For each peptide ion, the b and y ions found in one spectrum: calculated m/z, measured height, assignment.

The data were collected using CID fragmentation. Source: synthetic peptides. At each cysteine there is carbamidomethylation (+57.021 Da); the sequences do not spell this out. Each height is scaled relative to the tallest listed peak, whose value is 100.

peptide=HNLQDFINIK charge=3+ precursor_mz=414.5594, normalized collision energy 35
147.11 3 y1
183.10 1 b3++
244.17 7 y4++
247.13 46 b4++
252.11 5 b2
260.20 3 y2
304.64 23 b5++
317.70 30 y5++
365.19 20 b3
374.24 33 y3
375.21 28 y6++
378.18 46 b6++
434.72 11 b7++
439.24 1 y7++
487.32 100 y4
491.74 2 b8++
493.25 20 b4
548.28 6 b9++
608.28 51 b5
634.39 24 y5
749.42 46 y6
755.35 5 b6